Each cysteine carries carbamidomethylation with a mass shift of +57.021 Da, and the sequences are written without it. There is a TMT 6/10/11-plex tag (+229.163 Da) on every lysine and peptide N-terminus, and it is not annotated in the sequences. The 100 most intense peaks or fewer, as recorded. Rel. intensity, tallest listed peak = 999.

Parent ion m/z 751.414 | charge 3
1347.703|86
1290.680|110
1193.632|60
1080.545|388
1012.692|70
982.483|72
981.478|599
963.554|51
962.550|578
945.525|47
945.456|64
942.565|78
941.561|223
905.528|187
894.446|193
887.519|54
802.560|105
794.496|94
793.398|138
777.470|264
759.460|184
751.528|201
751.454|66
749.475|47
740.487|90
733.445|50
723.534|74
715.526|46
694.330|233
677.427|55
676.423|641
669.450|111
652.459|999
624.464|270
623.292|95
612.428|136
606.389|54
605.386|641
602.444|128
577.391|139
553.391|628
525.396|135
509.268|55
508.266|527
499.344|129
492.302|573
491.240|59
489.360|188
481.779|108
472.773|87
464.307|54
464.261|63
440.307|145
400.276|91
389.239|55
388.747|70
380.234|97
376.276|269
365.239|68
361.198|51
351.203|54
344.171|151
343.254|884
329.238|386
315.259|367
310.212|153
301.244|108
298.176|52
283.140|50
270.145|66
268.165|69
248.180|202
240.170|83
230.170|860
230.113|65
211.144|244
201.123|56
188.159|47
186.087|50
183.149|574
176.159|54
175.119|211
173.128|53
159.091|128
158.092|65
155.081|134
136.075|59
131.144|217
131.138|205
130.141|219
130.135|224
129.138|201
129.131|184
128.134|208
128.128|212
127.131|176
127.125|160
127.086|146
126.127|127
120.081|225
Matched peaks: 175.119 y1 +R; 361.198 y2 +W; 508.266 y3 +F; 623.292 y4 +D; 694.330 y5 +A; 793.398 y6 +V; 894.446 y7 +T; 981.478 y8 +S; 491.240 y8^2+; 1080.545 y9 +V; 1193.632 y10 +I; 1290.680 y11 +P; 1347.703 y12 +G; 329.238 b1 +V; 492.302 b2 +Y; 605.386 b3 +I; 676.423 b4 +A; 777.470 b5 +T; 905.528 b6 +Q; 962.550 b7 +G; 158.092 y1-NH3; 344.171 y2-NH3; 759.460 b5-H2O; 887.519 b6-H2O; 945.525 b7-NH3; 301.244 a1; 464.307 a2; 577.391 a3; 749.475 a5; 127.086 GP-CO internal; 155.081 GP internal; 173.128 TV-CO internal; 183.149 PI-CO internal; 186.087 QG internal; 201.123 TV internal; 211.144 PI internal; 230.113 TQ internal; 268.165 GPI internal; 283.140 QGP internal; 310.212 PIV internal; 120.081 immonium F; 136.075 immonium Y; 159.091 immonium W; 230.170 cleaved tag; 126.127 tag reporter; 127.125 tag reporter; 127.131 tag reporter; 128.128 tag reporter; 128.134 tag reporter; 129.131 tag reporter; 129.138 tag reporter; 130.135 tag reporter; 130.141 tag reporter; 131.138 tag reporter; 131.144 tag reporter; 509.268 y3 M+1; 606.389 b3 M+1; 677.427 b4 M+1; 963.554 b7 M+1; 982.483 y8 M+1
Interpretation: VYIATQGPIVSTVADFWR [0.99]
Intensity explained: 64%
Bond coverage: 17 of 17
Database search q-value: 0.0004
Precursor neutral mass: 2251.220 Da
Residues whose order the peaks leave open: none

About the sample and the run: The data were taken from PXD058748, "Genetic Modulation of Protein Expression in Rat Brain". The sample comes from Rattus norvegicus. Recorded for this sample: material: whole brain. Protease: trypsin. The instrument in this experiment was Orbitrap Fusion; ions were fragmented by HCD.